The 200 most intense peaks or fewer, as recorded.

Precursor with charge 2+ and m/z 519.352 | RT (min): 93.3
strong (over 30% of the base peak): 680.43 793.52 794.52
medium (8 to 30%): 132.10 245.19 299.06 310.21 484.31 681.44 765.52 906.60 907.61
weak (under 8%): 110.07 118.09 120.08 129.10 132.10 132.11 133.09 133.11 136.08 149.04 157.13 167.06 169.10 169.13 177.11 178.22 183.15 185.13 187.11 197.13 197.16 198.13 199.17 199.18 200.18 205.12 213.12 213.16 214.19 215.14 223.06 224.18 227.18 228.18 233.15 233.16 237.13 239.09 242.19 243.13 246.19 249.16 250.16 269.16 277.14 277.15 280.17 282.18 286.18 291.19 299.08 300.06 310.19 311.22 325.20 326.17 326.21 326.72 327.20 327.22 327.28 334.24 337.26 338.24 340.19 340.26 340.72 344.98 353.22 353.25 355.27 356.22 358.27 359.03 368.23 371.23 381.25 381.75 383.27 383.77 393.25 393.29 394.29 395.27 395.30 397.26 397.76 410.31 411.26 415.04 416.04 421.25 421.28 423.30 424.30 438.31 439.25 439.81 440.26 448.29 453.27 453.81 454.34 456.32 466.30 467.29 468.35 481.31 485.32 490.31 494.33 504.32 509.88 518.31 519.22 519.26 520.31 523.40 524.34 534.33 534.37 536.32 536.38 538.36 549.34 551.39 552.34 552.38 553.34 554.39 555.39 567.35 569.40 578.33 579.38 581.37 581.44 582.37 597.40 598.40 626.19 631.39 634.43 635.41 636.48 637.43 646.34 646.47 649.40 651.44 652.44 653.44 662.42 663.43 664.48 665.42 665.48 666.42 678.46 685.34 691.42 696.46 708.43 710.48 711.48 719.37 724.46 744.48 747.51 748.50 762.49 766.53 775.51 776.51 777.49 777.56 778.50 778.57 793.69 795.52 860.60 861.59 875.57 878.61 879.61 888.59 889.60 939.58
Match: KLLEPVLLL (confidence 99%)
Mods: none
Formula: C51H92N10O12
Calculated monoisotopic mass: 1036.6896 Da
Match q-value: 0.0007
Taxon: Homo sapiens
Neutral mass: 1036.689 Da
Residues the ladder does not order: K1-L2
Identified fragments:
m/z 132.10: y1
m/z 133.11: y1 iso1
m/z 169.13: int(PV-CO)
m/z 197.13: int(PV)
m/z 198.13: int(PV) iso1
m/z 213.16: int(VL)
m/z 214.19: a2
m/z 215.14: int(LE-CO)
m/z 224.18: b2-H2O
m/z 227.18: y2-H2O
m/z 228.18: y2-H2O iso1
m/z 242.19: b2
m/z 243.13: int(LE)
m/z 245.19: y2
m/z 246.19: y2 iso1
m/z 282.18: b5-H2O++
m/z 291.19: b5++
m/z 310.21: int(PVL)
m/z 311.22: int(PVL) iso1
m/z 326.17: int(EPV)
m/z 327.28: a3
m/z 337.26: b3-H2O
m/z 338.24: b3-NH3
m/z 340.19: int(LEP)
m/z 340.26: y3-H2O
m/z 340.72: b6++
m/z 355.27: b3
m/z 356.22: int(LLE)
m/z 358.27: y3
m/z 397.26: b7++
m/z 397.76: b7++ iso1
m/z 423.30: int(PVLL)
m/z 424.30: int(PVLL) iso1
m/z 439.25: int(LEPV)
m/z 440.26: int(LEPV) iso1
m/z 453.27: int(LLEP)
m/z 453.81: b8++
m/z 456.32: a4
m/z 466.30: b4-H2O
m/z 467.29: b4-NH3
m/z 484.31: b4
m/z 485.32: b4 iso1
m/z 554.39: y5
m/z 555.39: y5 iso1
m/z 581.37: b5
m/z 582.37: b5 iso1
m/z 652.44: a6
m/z 653.44: a6 iso1
m/z 662.42: b6-H2O
m/z 663.43: b6-H2O iso1
m/z 665.42: y6-H2O
m/z 666.42: y6-H2O iso1
m/z 680.43: b6
m/z 681.44: b6 iso1
m/z 765.52: a7
m/z 766.53: a7 iso1
m/z 775.51: b7-H2O
m/z 776.51: b7-H2O iso1
m/z 778.50: y7-H2O
m/z 793.52: b7
m/z 794.52: b7 iso1
m/z 795.52: b7 iso2
m/z 878.61: a8
m/z 879.61: a8 iso1
m/z 888.59: b8-H2O
m/z 889.60: b8-H2O iso1
m/z 906.60: b8
m/z 907.61: b8 iso1

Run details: Taxon: Homo sapiens. The sample: extract: HLA-I bound peptides (immunoprecipitation). Measurement was carried out with no protease digestion. Mass spectrometer: Orbitrap Fusion Lumos. Fragmentation method: HCD.